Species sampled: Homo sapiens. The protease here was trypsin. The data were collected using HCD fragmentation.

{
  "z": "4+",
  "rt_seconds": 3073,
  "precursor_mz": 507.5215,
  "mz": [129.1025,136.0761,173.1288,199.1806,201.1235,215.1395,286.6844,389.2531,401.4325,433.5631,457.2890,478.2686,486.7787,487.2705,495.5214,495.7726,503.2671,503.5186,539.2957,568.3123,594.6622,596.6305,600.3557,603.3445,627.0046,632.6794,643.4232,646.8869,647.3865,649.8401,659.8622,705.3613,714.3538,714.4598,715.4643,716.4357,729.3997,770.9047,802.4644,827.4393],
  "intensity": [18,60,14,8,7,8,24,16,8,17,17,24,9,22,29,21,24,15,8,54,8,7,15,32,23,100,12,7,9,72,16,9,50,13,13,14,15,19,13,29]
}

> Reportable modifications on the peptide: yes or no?
No, none.

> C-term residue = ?
K (lysine).

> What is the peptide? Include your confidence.
MNKLIEYYQQLAQKEK
Probability: 0.99

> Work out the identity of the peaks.
y1-H2O 129.10
immonium Y 136.08
y10 3+ 433.56
y8-NH3 2+ 478.27
y8 2+ 486.78
b4 487.27
precursor-NH3 4+ 503.27
precursor-NH3 4+ isotope 503.52
y9 2+ 568.31
y14 3+ 594.66
b5 600.36
y5 603.34
y15 3+ 632.68
y10 2+ 649.84
y11-H2O 2+ 705.36
y11 2+ 714.35
y6 716.44
b6 729.40
y12 2+ 770.90
y13 2+ 827.44

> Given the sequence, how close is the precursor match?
+0.6 ppm, based on a calculated m/z of 507.5212.

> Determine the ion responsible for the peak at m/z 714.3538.
m/z 714.3538: y11 2+, the last 11 residues (EYYQQLAQKEK), charge 2+.

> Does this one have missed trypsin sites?
The number of missed sites is 2: after K3 and K14.

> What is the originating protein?
Dynactin subunit 4 (DCTN4, Q9UJW0), residues 144 to 159.